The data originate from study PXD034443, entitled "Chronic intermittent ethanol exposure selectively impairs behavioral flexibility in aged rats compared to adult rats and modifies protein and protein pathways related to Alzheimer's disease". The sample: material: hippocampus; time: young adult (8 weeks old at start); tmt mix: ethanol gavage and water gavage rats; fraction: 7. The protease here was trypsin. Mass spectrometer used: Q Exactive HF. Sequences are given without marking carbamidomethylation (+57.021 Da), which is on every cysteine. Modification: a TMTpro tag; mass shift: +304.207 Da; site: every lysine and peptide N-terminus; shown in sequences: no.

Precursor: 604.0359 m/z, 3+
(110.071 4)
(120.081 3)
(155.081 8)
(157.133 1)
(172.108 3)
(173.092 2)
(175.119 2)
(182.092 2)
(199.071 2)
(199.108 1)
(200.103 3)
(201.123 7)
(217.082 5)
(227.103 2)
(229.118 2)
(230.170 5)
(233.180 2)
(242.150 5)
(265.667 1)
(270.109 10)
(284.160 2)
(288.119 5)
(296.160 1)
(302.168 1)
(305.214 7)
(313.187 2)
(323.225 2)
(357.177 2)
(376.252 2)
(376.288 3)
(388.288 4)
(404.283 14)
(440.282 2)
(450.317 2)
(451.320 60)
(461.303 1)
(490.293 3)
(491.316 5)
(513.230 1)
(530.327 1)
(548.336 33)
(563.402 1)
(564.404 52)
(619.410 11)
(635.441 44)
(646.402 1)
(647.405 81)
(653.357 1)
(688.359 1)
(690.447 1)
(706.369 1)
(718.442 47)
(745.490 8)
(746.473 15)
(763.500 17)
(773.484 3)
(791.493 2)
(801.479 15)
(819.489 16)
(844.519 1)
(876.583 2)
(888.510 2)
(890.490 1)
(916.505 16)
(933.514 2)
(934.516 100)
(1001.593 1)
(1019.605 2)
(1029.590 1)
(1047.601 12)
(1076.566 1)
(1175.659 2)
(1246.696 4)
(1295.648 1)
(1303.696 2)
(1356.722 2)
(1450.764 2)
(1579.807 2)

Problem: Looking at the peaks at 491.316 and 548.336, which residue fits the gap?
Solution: Gap: 57.020 | Match: glycine (G) | Residue mass: 57.021

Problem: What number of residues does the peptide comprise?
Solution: Residue count: 12.

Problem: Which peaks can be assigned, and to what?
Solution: 451.320 -> y1 +K; 564.404 -> y2 +L; 635.441 -> y3 +A; 763.500 -> y4 +Q; 876.583 -> y5 +I; 404.283 -> b1 +V; 491.316 -> b2 +S; 548.336 -> b3 +G; 647.405 -> b4 +V; 718.442 -> b5 +A; 819.489 -> b6 +T; 934.516 -> b7 +D; 1047.601 -> b8 +I; 1175.659 -> b9 +Q; 1246.696 -> b10 +A; 745.490 -> y4-H2O; 746.473 -> y4-NH3; 530.327 -> b3-H2O; 801.479 -> b6-H2O; 916.505 -> b7-H2O; 1029.590 -> b8-H2O; 376.288 -> a1; 619.410 -> a4; 690.447 -> a5; 791.493 -> a6; 1019.605 -> a8; 155.081 -> internal AT-H2O; 172.108 -> internal QA-CO; 173.092 -> internal AT; 199.071 -> internal TD-H2O; 200.103 -> internal QA; 201.123 -> internal DI-CO; 217.082 -> internal TD; 229.118 -> internal DI; 242.150 -> internal IQ; 270.109 -> internal ATD-H2O; 288.119 -> internal ATD; 313.187 -> internal IQA; 357.177 -> internal DIQ; 305.214 -> cleaved tag

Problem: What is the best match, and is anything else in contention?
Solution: VSGVATDIQALK [high]

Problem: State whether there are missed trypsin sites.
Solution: No missed cleavages.

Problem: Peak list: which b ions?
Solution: b1, b2, b3, b4, b5, b6, b7, b8, b9 and b10.

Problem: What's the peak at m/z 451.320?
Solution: The ion at m/z 451.320 is y1, corresponding to the last residue (K), charge 1+.